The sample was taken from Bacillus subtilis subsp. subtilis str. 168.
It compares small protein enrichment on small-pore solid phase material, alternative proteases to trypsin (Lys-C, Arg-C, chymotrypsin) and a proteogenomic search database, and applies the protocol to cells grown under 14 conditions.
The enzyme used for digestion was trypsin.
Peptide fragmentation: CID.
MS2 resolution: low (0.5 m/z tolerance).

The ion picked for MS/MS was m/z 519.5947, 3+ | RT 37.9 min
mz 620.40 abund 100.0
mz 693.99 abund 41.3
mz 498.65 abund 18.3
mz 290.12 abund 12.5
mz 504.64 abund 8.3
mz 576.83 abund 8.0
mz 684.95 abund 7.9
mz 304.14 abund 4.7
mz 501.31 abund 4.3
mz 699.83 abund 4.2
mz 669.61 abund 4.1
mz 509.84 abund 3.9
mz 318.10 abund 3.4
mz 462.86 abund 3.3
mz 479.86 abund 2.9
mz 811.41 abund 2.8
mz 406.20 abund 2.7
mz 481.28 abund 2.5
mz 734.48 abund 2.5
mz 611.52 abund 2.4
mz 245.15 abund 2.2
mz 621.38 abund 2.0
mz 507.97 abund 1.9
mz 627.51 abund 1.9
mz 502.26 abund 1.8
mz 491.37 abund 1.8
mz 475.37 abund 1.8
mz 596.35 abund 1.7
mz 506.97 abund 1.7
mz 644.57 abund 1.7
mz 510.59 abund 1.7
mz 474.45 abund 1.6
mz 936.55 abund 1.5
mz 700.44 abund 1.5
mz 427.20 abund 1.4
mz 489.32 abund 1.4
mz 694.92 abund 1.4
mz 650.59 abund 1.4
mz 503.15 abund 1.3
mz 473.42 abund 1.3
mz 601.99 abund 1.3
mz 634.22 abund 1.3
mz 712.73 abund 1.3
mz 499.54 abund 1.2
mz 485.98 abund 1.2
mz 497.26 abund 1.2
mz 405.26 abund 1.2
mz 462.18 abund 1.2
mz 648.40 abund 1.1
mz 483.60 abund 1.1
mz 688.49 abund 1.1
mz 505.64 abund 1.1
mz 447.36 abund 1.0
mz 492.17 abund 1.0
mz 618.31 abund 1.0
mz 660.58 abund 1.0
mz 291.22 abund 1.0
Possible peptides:
* [+57.0215]-LFSDIATRYEER	85%
Elemental formula: C68H105N19O23 | Theoretical neutral mass: 1555.7631 Da | Intensity explained: 63% | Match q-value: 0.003 | Protein match: Large ribosomal subunit protein bL17 (rplQ, P20277) | Residues: 83-94 | Observed mass: 1555.762 Da
What each peak is:
mz 620.40 abund 100.0 "y10++"
mz 693.99 abund 41.3 "y11++"
mz 498.65 abund 18.3 "unassigned"
mz 290.12 abund 12.5 "a2"
mz 504.64 abund 8.3 "unassigned"
mz 576.83 abund 8.0 "y9++"
mz 684.95 abund 7.9 "y11-H2O++"
mz 304.14 abund 4.7 "y2"
mz 501.31 abund 4.3 "unassigned"
mz 699.83 abund 4.2 "unassigned"
mz 669.61 abund 4.1 "unassigned"
mz 509.84 abund 3.9 "unassigned"
mz 318.10 abund 3.4 "b2"
mz 462.86 abund 3.3 "unassigned"
mz 479.86 abund 2.9 "unassigned"
mz 811.41 abund 2.8 "unassigned"
mz 406.20 abund 2.7 "unassigned"
mz 481.28 abund 2.5 "b8++"
mz 734.48 abund 2.5 "y5-H2O"
mz 611.52 abund 2.4 "y10-H2O++"
mz 245.15 abund 2.2 "unassigned"
mz 621.38 abund 2.0 "unassigned"
mz 507.97 abund 1.9 "unassigned"
mz 627.51 abund 1.9 "unassigned"
mz 502.26 abund 1.8 "unassigned"
mz 491.37 abund 1.8 "unassigned"
mz 475.37 abund 1.8 "unassigned"
mz 596.35 abund 1.7 "unassigned"
mz 506.97 abund 1.7 "unassigned"
mz 644.57 abund 1.7 "unassigned"
mz 510.59 abund 1.7 "unassigned"
mz 474.45 abund 1.6 "unassigned"
mz 936.55 abund 1.5 "unassigned"
mz 700.44 abund 1.5 "unassigned"
mz 427.20 abund 1.4 "unassigned"
mz 489.32 abund 1.4 "unassigned"
mz 694.92 abund 1.4 "unassigned"
mz 650.59 abund 1.4 "unassigned"
mz 503.15 abund 1.3 "unassigned"
mz 473.42 abund 1.3 "unassigned"
mz 601.99 abund 1.3 "unassigned"
mz 634.22 abund 1.3 "unassigned"
mz 712.73 abund 1.3 "unassigned"
mz 499.54 abund 1.2 "unassigned"
mz 485.98 abund 1.2 "unassigned"
mz 497.26 abund 1.2 "unassigned"
mz 405.26 abund 1.2 "unassigned"
mz 462.18 abund 1.2 "unassigned"
mz 648.40 abund 1.1 "unassigned"
mz 483.60 abund 1.1 "unassigned"
mz 688.49 abund 1.1 "unassigned"
mz 505.64 abund 1.1 "unassigned"
mz 447.36 abund 1.0 "unassigned"
mz 492.17 abund 1.0 "unassigned"
mz 618.31 abund 1.0 "unassigned"
mz 660.58 abund 1.0 "unassigned"
mz 291.22 abund 1.0 "unassigned"